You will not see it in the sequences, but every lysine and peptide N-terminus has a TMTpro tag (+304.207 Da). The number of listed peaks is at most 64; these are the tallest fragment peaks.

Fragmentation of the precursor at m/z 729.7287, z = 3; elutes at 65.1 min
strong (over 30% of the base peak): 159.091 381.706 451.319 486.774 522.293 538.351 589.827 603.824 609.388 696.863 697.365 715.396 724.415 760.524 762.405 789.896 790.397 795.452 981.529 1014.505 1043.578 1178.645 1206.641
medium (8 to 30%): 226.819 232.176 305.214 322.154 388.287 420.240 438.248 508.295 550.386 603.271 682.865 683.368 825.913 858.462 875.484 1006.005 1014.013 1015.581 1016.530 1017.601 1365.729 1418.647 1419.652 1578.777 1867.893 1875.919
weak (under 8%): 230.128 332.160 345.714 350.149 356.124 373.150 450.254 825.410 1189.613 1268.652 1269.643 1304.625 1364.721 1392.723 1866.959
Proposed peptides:
* REGDLPAYWADASK (99%)
Molecular formula: C86[13C]14H153N21[15N]4O29 | Calculated monoisotopic mass: 2186.1617 Da | Precursor error: +1.2 ppm | Bond coverage: 10 of 13 | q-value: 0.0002 | Neutral mass: 2186.164 Da
Ion assignments: {"y(1)": 451.32, "y(2)": 538.35, "y(3)": 609.39, "y(4)": 724.42, "y(5)": 795.45, "y(6)": 981.53, "b(4)": 762.41, "b(4)^2": 381.71, "b(5)": 875.48, "b(5)^2": 438.25, "b(6)^2": 486.77, "b(7)": 1043.58, "b(7)^2": 522.29, "b(8)": 1206.64, "b(8)^2": 603.82, "b(9)": 1392.72, "b(9)^2": 696.86, "b(11)": 1578.78, "b(11)^2": 789.90, "b(12)^2": 825.41, "b(5)-NH3": 858.46, "b(8)-NH3": 1189.61, "a(7)": 1015.58, "a(8)": 1178.65, "a(9)": 1364.72, "internal-YW-CO": 322.15, "internal-PAY": 332.16, "internal-YW": 350.15, "internal-WAD": 373.15, "imm W": 159.09, "tag ion": 305.21, "b(9)^2 isotope": 697.37, "b(11)^2 isotope": 790.40, "b(12)^2 isotope": 825.91, "a(9) isotope": 1365.73}

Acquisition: The proteins underwent trypsin digestion. For these measurements the instrument was Orbitrap Fusion Lumos.